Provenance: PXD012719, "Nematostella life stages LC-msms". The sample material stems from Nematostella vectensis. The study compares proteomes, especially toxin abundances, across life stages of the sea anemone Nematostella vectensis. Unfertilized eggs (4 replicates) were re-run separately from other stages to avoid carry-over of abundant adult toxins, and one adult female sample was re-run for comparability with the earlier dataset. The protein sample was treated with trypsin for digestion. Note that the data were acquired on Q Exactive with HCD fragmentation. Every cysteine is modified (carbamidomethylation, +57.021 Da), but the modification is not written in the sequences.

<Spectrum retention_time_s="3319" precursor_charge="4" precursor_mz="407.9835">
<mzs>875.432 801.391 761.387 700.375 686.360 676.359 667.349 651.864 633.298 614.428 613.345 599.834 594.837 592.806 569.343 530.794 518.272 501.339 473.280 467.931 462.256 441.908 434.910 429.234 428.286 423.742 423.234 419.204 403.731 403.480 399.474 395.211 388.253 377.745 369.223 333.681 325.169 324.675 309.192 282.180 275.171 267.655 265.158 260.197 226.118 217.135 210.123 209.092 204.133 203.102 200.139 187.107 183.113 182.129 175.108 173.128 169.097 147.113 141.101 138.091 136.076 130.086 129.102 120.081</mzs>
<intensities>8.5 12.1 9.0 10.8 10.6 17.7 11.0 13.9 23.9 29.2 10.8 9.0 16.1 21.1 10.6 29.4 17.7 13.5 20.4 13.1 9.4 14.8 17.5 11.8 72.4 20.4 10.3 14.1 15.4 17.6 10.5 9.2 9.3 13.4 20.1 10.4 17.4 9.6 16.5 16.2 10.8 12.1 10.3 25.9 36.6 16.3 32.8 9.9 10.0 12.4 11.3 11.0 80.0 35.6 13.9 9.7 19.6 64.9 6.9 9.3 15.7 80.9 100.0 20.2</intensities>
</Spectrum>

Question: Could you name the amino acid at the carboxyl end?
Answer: Lysine (K).

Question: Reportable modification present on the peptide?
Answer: None to report.

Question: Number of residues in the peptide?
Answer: A total of 14 residues.

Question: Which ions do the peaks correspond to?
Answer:
mz,ion
147.11,y1
260.20,y2
428.29,y4
423.74,y7^2
473.28,y8^2
530.79,y9^2
594.84,y10^2
651.86,y11^2
434.91,y11^3
467.93,y12^3
569.34,b5
129.10,y1-H2O
130.09,y1-NH3
210.12,b2-H2O
309.19,b3-H2O
423.23,b4-H2O
667.35,b6-NH3
333.68,b6-H2O^2
592.81,b10-NH3^2
676.36,b12-H2O^2
200.14,a2
403.48,precursor-H2O^4
403.73,precursor-NH3^4
141.10,int(PA-CO)
169.10,int(PA)
282.18,int(PAL)
419.20,int(FRD)
518.27,int(DVFR)
120.08,imm(F)

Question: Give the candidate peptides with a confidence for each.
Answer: QVVNKDVFRDPALK
Match confidence: 0.99

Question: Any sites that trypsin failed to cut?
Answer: Number missed: 2, directly after K5 and R9.